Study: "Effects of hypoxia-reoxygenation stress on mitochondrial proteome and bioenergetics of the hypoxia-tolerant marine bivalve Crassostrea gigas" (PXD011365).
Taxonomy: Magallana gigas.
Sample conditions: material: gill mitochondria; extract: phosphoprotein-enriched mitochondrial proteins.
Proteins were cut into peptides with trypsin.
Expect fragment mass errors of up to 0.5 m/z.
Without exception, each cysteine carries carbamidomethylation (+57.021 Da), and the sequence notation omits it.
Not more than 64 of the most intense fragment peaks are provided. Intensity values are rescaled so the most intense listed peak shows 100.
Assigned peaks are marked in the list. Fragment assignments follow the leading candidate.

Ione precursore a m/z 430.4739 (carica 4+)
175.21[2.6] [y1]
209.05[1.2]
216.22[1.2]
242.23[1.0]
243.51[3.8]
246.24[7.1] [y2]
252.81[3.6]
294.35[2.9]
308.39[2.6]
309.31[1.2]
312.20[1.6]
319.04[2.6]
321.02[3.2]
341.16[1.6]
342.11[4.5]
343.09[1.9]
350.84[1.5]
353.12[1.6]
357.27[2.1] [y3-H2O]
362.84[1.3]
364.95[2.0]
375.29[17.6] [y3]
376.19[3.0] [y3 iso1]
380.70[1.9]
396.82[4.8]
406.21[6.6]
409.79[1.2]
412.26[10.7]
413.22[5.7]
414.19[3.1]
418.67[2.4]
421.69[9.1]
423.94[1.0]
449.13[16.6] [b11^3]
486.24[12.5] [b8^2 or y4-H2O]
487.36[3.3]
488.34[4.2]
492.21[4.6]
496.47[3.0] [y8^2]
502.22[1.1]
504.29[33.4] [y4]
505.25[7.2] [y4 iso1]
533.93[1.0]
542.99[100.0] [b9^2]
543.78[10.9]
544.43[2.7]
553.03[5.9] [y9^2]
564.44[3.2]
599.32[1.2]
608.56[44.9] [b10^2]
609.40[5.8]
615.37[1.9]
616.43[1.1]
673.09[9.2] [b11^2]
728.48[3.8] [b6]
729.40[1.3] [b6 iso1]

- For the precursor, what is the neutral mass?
  The calculation (m/z − 1.00728) × 4 returns 1717.866 Da.

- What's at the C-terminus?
  Arginine [R].

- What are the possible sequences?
  TREDLLKDLMEEAR
Posterior probability: 0.99

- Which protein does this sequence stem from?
  V-type proton ATPase subunit E (A0A8W8MS63), residues 142 to 155; the same sequence is also encoded elsewhere (other genes: 5).

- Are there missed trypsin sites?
  Yes; the enzyme missed 2, after R2 and K7.

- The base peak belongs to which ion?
  The annotation at m/z 542.99 is b9^2, which stands for the first 9 residues (TREDLLKDL), charge 2+.